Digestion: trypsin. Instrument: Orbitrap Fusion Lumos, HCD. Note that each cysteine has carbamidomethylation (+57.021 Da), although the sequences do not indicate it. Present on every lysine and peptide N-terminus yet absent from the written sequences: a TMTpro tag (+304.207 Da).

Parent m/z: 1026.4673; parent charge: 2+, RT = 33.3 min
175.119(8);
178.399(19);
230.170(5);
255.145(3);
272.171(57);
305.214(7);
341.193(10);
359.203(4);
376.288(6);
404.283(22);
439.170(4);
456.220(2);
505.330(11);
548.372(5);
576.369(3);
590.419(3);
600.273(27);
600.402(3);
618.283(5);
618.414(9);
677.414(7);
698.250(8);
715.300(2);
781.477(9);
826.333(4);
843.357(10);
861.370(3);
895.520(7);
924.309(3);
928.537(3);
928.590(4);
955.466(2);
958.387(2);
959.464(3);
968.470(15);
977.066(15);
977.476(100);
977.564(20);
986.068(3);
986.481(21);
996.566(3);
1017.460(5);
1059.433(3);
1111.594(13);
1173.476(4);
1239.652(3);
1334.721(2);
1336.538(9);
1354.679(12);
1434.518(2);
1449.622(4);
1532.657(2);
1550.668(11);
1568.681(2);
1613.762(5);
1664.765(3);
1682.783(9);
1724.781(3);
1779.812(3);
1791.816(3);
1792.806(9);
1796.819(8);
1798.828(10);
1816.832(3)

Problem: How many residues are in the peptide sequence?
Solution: It contains 15 residues.

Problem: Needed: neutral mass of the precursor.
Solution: The m/z less the proton mass (1.00728), all multiplied by 2, is 2050.920 Da.

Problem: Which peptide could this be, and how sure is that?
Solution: VTLYNTDQDGSDS(+79.97)PR
Estimated probability: 0.99
Alternatives: -

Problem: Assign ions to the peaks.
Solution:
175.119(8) [y1];
178.399(19) [?];
230.170(5) [?];
255.145(3) [y2-NH3];
272.171(57) [y2];
305.214(7) [tag ion];
341.193(10) [y3-H3PO4];
359.203(4) [?];
376.288(6) [a1];
404.283(22) [b1];
439.170(4) [y3];
456.220(2) [y4-H3PO4];
505.330(11) [b2];
548.372(5) [?];
576.369(3) [?];
590.419(3) [a3];
600.273(27) [y6-H3PO4];
600.402(3) [b3-H2O];
618.283(5) [?];
618.414(9) [b3];
677.414(7) [?];
698.250(8) [y6];
715.300(2) [y7-H3PO4];
781.477(9) [b4];
826.333(4) [?];
843.357(10) [y8-H3PO4];
861.370(3) [?];
895.520(7) [b5];
924.309(3) [y8-NH3];
928.537(3) [?];
928.590(4) [?];
955.466(2) [?];
958.387(2) [y9-H3PO4];
959.464(3) [?];
968.470(15) [?];
977.066(15) [?];
977.476(100) [precursor-H3PO4++];
977.564(20) [?];
986.068(3) [?];
986.481(21) [?];
996.566(3) [b6];
1017.460(5) [precursor-H2O++];
1059.433(3) [y10-H3PO4];
1111.594(13) [b7];
1173.476(4) [y11-H3PO4];
1239.652(3) [b8];
1334.721(2) [?];
1336.538(9) [y12-H3PO4];
1354.679(12) [b9];
1434.518(2) [y12];
1449.622(4) [y13-H3PO4];
1532.657(2) [?];
1550.668(11) [y14-H3PO4];
1568.681(2) [?];
1613.762(5) [b12];
1664.765(3) [?];
1682.783(9) [b13-H3PO4];
1724.781(3) [?];
1779.812(3) [?];
1791.816(3) [?];
1792.806(9) [?];
1796.819(8) [?];
1798.828(10) [?];
1816.832(3) [?]

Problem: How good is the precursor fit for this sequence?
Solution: By calculation the m/z is 1026.4657, which means an error of +1.5 ppm.